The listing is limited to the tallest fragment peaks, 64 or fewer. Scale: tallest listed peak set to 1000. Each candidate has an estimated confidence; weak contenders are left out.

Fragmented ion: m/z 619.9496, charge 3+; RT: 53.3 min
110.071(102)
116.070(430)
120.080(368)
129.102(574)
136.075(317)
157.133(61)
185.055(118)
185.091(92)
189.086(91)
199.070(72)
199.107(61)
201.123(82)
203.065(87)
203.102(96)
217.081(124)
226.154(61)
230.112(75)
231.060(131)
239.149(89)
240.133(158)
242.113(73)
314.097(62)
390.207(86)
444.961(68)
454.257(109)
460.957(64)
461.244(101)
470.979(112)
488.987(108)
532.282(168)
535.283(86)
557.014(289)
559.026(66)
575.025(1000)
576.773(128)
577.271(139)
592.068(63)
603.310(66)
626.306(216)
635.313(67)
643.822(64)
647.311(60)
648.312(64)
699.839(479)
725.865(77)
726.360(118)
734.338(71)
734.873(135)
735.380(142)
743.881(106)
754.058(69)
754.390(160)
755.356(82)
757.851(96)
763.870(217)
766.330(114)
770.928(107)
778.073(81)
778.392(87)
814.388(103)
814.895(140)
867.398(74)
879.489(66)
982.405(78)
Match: DDTQFVRFDSDAASQR - 99%
Modifications: none | Calculated mass: 1856.8289 Da | Bonds covered: 10 of 15 | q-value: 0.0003 | Source protein: HLA class I histocompatibility antigen, A alpha chain (HLA-A, P04439) | Position in protein: 53-68 | Neutral mass: 1856.827 Da | Order not shown by the fragments: R7-D9, S14-R16
Ions assigned: {"y12 2+": 699.84, "F immonium": 120.08, "y13 2+": 763.87, "y11 2+": 626.31, "y5": 532.28, "y14 2+ isotope": 814.90, "y10 2+ isotope": 577.27, "b2": 231.06, "y10 2+": 576.77, "y14 2+": 814.39, "y4": 461.24, "a2": 203.07, "y3": 390.21, "y13-NH3 2+": 755.36, "int(AAS)": 230.11, "y7": 734.34, "b3-H2O": 314.10, "y6": 647.31}

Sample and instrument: The analysed material came from Homo sapiens. Conditions of this sample: material: tumor tissue; clinical group: clear cell renal cell carcinoma; extract: HLA class II peptides (Tü39 and L243 immunoprecipitation). Keep in mind that nobody digested this sample with a protease before measuring it. Which instrument and fragmentation? LTQ Orbitrap and HCD.